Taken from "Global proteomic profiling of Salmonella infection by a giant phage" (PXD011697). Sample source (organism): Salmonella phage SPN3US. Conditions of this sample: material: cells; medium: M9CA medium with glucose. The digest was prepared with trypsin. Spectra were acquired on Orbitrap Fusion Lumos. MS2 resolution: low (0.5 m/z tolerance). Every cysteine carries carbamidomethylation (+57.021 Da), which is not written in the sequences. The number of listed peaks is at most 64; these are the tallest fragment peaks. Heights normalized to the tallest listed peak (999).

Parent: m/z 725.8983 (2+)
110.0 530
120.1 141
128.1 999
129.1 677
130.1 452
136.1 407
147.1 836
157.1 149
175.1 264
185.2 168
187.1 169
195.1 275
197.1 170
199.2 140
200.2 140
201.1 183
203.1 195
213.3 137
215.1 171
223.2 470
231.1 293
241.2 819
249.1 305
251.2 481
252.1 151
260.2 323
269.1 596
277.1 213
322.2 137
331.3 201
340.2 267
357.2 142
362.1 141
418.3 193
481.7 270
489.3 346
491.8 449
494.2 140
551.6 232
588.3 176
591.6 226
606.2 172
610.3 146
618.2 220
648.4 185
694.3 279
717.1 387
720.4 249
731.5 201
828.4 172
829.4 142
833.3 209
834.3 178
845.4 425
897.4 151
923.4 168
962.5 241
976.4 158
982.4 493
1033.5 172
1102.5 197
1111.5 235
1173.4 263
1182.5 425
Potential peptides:
- (+42.01)-LLAEHNLEASAIK: 0.60
Observed mass: 1449.782 Da
Peak labels:
* 110.0 = imm. H
* 128.1 = a1
* 147.1 = y1
* 241.2 = a2
* 251.2 = b2-H2O
* 260.2 = y2
* 269.1 = b2
* 322.2 = b3-H2O
* 331.3 = y3
* 340.2 = b3
* 418.3 = y4
* 481.7 = b8++
* 489.3 = y5
* 491.8 = y9++
* 588.3 = b5-H2O
* 606.2 = b5
* 618.2 = y6
* 648.4 = y12++
* 717.1 = p-H2O++
* 720.4 = b6
* 731.5 = y7
* 828.4 = y8-NH3
* 833.3 = b7
* 845.4 = y8
* 962.5 = b8
* 982.4 = y9
* 1033.5 = b9
* 1102.5 = b10-H2O
* 1111.5 = y10
* 1182.5 = y11